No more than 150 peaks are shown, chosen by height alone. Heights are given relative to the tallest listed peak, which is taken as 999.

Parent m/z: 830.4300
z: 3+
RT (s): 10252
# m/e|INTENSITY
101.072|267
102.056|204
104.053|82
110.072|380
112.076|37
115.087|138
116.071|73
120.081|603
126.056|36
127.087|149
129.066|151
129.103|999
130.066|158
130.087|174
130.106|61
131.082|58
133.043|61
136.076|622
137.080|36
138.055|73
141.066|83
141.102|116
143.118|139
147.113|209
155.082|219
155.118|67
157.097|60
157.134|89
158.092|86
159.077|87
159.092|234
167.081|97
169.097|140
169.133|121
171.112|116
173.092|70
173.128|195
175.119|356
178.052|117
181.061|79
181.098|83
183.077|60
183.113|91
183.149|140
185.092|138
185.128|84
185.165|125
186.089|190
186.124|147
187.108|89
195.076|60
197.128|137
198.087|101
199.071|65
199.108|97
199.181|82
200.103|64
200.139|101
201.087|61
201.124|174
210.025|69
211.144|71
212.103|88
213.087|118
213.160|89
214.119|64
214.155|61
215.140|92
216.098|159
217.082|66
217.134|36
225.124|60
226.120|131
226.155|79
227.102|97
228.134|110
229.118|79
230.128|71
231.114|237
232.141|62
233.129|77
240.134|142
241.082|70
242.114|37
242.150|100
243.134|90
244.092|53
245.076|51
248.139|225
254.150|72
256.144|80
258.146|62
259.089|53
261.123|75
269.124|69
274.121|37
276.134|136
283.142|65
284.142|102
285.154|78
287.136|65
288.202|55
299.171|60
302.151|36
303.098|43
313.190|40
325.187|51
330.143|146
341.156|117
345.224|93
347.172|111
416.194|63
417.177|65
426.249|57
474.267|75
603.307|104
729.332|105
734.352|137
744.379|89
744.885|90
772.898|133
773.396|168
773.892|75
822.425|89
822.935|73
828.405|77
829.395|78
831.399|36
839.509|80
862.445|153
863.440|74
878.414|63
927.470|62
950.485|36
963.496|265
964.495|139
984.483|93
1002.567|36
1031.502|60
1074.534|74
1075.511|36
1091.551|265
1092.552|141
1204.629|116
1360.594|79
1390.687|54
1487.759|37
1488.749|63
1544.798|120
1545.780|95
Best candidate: QFASQANVVGPWIQTKMEEIGR 90%
Theoretical neutral mass: 2488.2533 Da
Error: +6.0 ppm
Bonds covered: 15 of 21
Observed mass: 2488.268 Da
Explained peaks:
120.08: imm. F
175.12: y1
101.07: a1
963.50: y8
1091.55: y9
159.09: imm. W
248.14: a2
102.06: imm. E
773.40: y13^2 M+1
862.45: y7
330.14: b3-17
1092.55: y9 M+1
964.50: y8 M+1
734.35: y6
276.13: b2
772.90: y13^2
1544.80: y13
1204.63: y10
347.17: b3
729.33: b7-18
603.31: y5
345.22: y3
984.48: b10-18
744.89: y12^2 M+1
822.43: y14^2
744.38: y12^2
158.09: y1-17
104.05: imm. M
285.15: ANV internal
828.41: b8-18
773.89: y13^2 M+2
474.27: y4
1074.53: y9-17
254.15: VGP internal
269.12: ASQ-18 internal
287.14: ASQ internal
417.18: b4-17
416.19: b4-18
232.14: y2
927.47: b9-18
1487.76: y12

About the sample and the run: Sample source (organism): Homo sapiens. The sample: material: peripheral blood mononuclear cells; treatment: inflammatory stimulation; extract: nuclear proteins; method: Q Exactive LC-MS/MS. Digest: trypsin. Fragmentation = HCD.